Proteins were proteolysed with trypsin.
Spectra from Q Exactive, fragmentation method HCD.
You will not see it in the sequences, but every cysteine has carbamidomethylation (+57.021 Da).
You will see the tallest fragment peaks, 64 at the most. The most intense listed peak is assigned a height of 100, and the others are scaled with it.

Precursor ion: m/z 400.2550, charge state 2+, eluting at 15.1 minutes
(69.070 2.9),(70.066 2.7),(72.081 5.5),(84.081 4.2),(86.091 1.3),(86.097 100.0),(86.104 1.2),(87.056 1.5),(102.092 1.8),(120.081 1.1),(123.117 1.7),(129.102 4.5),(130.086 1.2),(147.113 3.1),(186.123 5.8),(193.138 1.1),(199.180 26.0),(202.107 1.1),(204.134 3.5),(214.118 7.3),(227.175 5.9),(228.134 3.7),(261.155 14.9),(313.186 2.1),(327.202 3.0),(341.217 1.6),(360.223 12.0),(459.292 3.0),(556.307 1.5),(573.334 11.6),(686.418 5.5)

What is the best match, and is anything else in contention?
ILNVVGGK
Estimated confidence: almost certain, 99%
Lower-ranked matches: none close

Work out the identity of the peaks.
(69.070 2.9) ?,(70.066 2.7) ?,(72.081 5.5) immonium V,(84.081 4.2) immonium K-NH3,(86.091 1.3) ?,(86.097 100.0) immonium L/I,(86.104 1.2) ?,(87.056 1.5) immonium N,(102.092 1.8) ?,(120.081 1.1) ?,(123.117 1.7) ?,(129.102 4.5) y(1)-H2O+,(130.086 1.2) y(1)-NH3+,(147.113 3.1) y(1)+,(186.123 5.8) y(2)-H2O+,(193.138 1.1) ?,(199.180 26.0) a(2)+,(202.107 1.1) ?,(204.134 3.5) y(2)+,(214.118 7.3) int(NV),(227.175 5.9) b(2)+,(228.134 3.7) int(LN),(261.155 14.9) y(3)+,(313.186 2.1) int(NVV),(327.202 3.0) int(LNV),(341.217 1.6) b(3)+,(360.223 12.0) y(4)+,(459.292 3.0) y(5)+,(556.307 1.5) y(6)-NH3+,(573.334 11.6) y(6)+,(686.418 5.5) y(7)+